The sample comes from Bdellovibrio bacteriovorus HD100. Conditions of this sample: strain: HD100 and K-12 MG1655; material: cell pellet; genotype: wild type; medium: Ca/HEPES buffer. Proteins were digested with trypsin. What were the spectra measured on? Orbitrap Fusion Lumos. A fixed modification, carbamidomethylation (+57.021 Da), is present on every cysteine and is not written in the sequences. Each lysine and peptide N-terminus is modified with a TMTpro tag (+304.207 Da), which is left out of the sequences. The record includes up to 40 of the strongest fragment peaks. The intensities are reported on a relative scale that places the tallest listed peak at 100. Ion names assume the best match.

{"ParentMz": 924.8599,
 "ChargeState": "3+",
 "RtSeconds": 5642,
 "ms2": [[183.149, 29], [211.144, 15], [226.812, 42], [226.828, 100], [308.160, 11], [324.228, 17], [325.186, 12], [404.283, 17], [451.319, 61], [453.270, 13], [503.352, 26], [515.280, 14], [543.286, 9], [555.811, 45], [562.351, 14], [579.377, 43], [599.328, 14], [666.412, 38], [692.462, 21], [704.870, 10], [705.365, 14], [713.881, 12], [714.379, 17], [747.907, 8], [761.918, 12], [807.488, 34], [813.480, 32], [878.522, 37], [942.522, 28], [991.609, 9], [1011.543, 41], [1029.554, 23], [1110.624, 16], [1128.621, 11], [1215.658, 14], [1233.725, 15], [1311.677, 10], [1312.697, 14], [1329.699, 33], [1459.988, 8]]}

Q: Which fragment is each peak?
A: 451.319 is y1 | 579.377 is y2 | 692.462 is y3 | 807.488 is y4 | 878.522 is y5 | 991.609 is y6 | 1233.725 is y8 | 404.283 is b1 | 503.352 is b2 | 666.412 is b3 | 813.480 is b4 | 942.522 is b5 | 1029.554 is b6 | 1128.621 is b7 | 1215.658 is b8 | 1329.699 is b9 | 562.351 is y2-NH3 | 1011.543 is b6-H2O | 1110.624 is b7-H2O | 1311.677 is b9-H2O | 183.149 is internal PI-CO | 211.144 is internal PI | 324.228 is internal PIL | 325.186 is internal NPI | 453.270 is internal PILE

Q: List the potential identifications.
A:
- VVYFESVSNPILEIADLQK (almost certain, 99%)

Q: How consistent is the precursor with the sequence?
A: -1.0 ppm, based on a calculated m/z of 924.8608.

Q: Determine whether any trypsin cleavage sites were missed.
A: None present.